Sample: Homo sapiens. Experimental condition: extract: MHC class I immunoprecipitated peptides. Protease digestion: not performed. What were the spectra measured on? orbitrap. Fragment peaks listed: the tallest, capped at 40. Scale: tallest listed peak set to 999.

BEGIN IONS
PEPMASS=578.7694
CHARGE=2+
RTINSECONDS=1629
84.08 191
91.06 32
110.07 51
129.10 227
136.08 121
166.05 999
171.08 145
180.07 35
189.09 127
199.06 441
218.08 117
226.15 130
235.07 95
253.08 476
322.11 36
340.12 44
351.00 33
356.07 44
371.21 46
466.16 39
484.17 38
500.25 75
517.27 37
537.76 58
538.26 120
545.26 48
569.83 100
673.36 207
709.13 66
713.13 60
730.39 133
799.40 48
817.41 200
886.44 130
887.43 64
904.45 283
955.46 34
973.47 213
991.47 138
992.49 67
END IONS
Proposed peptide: KPYQGVGSSSM[+15.9949]
Match confidence: 0.99
Modifications: oxidation on M11
Molecular formula: C48H77N13O18S
Mass error: +1.1 ppm
Protein: Vesicular integral-membrane protein VIP36 (LMAN2, Q12907)
Species: Homo sapiens
Order taken from the database: K1-P2, Y3-Q4, G5-V6
Ion assignments: y1 at 166.05, y2 at 253.08, y3 at 340.12, y5 at 484.17, b2 at 226.15, b4 at 517.27, b6 at 673.36, b7 at 730.39, b8 at 817.41, b9 at 904.45, b10 at 991.47, y2-CH4SO at 189.09, y2-H2O at 235.07, y3-H2O at 322.11, y5-H2O at 466.16, b3-H2O at 371.21, b4-NH3 at 500.25, b8-H2O at 799.40, b9-H2O at 886.44, b9-NH3 at 887.43, b10-H2O at 973.47, imm. K-NH3 at 84.08, imm. Y at 136.08